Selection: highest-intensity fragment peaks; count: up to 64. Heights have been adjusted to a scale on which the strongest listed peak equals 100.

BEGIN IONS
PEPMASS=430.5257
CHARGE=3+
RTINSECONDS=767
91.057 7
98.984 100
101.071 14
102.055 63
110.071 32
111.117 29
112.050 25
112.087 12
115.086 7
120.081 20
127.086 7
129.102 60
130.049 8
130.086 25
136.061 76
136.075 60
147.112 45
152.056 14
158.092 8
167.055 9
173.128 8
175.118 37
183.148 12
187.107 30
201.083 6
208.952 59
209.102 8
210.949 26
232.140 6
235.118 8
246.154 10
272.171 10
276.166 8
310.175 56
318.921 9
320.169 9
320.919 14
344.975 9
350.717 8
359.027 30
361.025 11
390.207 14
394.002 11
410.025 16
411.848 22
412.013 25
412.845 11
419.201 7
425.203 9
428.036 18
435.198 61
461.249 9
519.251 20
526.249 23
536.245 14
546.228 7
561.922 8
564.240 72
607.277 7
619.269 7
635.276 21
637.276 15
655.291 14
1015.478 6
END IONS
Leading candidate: RYDEAETDYK
Estimated probability: 99%
Mods: none | Precursor error: -1.5 ppm | Bonds covered: 8 of 9 | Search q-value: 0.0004 | Observed mass: 1288.555 Da | Stretches of unproven order: R1-Y2
Interpreted peaks: {"immonium E": 102.055, "immonium R-NH3": 112.087, "y1-H2O": 129.102, "y1-NH3": 130.086, "immonium Y": 136.075, "y1": 147.112, "y2": 310.175, "b2": 320.169, "y3": 425.203, "b3": 435.198, "y4": 526.249, "a4": 536.245, "b4-H2O": 546.228, "b4": 564.240, "a5": 607.277, "b5": 635.276, "y5-H2O": 637.276, "y5": 655.291}

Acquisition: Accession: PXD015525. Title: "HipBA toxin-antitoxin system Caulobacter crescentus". The sample was taken from Caulobacter vibrioides NA1000. Sample details: strain: NA1000; material: cells; genotype: wild type; time: exponential phase; medium: PYE; extract: SCX fraction, IMAC phosphopeptide enrichment. The peptides come from proteins digested with trypsin. Instrument: Q Exactive (fragmentation by HCD).